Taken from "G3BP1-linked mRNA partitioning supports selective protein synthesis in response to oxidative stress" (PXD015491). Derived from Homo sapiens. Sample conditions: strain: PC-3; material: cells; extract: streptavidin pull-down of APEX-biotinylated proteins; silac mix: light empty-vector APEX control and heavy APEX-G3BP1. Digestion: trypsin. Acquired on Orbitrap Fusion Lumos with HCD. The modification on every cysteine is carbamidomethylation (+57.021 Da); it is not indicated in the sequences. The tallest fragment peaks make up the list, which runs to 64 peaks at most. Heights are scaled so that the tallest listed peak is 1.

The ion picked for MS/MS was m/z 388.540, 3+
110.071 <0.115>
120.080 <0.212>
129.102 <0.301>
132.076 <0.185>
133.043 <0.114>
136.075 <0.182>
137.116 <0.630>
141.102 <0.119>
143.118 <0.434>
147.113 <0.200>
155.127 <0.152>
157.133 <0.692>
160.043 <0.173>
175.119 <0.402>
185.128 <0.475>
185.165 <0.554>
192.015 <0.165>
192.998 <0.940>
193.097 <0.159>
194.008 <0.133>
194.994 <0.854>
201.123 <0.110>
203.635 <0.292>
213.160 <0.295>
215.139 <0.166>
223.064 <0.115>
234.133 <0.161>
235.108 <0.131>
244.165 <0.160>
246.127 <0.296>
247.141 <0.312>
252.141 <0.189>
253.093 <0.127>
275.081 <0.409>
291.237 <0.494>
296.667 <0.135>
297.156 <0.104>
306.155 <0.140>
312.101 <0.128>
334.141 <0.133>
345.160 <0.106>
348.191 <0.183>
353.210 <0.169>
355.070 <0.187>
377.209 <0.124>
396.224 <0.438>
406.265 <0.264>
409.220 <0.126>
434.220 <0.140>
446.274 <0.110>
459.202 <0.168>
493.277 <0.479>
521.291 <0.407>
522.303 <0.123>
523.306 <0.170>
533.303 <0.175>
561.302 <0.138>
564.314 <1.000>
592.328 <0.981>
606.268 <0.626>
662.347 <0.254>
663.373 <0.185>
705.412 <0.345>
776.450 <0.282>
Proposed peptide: NCLALADDK[+8.0142]K[+8.0142]
P(correct): 99%
Mods: a heavy SILAC label on K9 and a heavy SILAC label on K10
Calculated mass: 1162.5987 Da
Share of listed intensity explained: 28%
Cleavages seen: 8 of 9
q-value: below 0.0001
Source protein: Core histone macro-H2A.1 (MACROH2A1, O75367)
Residues: 293-302
Fragment ions: 155.127 y1, 291.237 y2, 406.265 y3, 203.635 y3(2+), 521.291 y4, 592.328 y5, 296.667 y5(2+), 705.412 y6, 353.210 y6(2+), 776.450 y7, 275.081 b2, 459.202 b4, 137.116 y1-18, 252.141 y4-18(2+), 345.160 internal CLA, 133.043 imm(C(cam))